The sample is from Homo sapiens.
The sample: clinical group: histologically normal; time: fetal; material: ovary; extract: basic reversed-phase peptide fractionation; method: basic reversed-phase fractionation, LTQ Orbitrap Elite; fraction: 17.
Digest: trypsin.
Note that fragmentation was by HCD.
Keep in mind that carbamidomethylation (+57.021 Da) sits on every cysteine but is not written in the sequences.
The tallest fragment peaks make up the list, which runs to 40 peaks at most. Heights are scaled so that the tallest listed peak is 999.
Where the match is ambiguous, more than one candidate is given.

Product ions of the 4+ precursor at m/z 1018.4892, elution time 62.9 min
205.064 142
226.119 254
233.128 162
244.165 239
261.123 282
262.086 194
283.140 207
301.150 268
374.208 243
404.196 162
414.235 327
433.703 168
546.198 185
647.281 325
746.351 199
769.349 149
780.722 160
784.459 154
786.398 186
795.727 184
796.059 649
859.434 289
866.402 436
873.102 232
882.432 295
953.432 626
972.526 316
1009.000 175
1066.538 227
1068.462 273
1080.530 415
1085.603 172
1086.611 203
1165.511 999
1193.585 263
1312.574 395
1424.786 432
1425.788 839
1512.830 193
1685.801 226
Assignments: 1165.511 [y11], 796.059 [b19^3+ iso1], 953.432 [y9], 866.402 [y8], 1080.530 [b17^2+], 1312.574 [y12], 414.235 [b4], 882.432 [b21^3+], 261.123 [internal-PY], 1068.462 [y10], 301.150 [b3], 226.119 [internal-PQ], 374.208 [internal-PYI], 283.140 [b3-H2O], 795.727 [b19^3+], 433.703 [y8^2+], 233.128 [internal-PY-CO], 784.459 [b7], 769.349 [y7]
ID: ATQLLKEAEEEFWYRQHPQPYIFPDSPGGTSYER selected as M+1
Estimated confidence: 85%
Alternatives: none of these (confidence 15%)
Mods: none | Chemical formula: C186H265N47O57 | Monoisotopic mass: 4068.9282 Da | Explained intensity: 55% | Bond coverage: 12 of 33 | Taxon: Homo sapiens